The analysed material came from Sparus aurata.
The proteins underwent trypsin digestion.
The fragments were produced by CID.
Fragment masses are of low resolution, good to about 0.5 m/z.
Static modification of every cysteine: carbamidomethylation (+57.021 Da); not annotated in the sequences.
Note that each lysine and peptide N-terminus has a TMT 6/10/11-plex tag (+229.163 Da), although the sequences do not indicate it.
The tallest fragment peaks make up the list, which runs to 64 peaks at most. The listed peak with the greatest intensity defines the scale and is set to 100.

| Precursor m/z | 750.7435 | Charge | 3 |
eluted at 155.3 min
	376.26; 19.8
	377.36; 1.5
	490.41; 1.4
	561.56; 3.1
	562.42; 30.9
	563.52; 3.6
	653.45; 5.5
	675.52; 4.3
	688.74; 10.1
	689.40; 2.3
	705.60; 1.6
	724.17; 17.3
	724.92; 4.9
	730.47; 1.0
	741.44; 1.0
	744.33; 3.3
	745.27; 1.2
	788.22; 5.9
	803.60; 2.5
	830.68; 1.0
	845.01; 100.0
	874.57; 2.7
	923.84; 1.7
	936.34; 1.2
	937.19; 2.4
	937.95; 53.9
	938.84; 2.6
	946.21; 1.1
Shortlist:
  EPLMEEYAIAAQLWK (90%)
Modified residues: only the fixed ones | Elemental formula: C99[13C]8H166N20[15N]2O28S | Monoisotopic mass: 2249.2172 Da | Share of listed intensity explained: 89% | Bond coverage: 7 of 14 | Taxon: Sparus aurata | Precursor neutral mass: 2249.209 Da
Fragment matches: y(1) (376.26), y(1) iso1 (377.36), b(7)++ (561.56), y(2) (562.42), y(2) iso1 (563.52), b(9)++ (653.45), y(3) (675.52), b(10)++ (688.74), b(11)++ (724.17), y(4) (803.60), b(13)++ (845.01), y(5) (874.57), b(14)++ (937.95)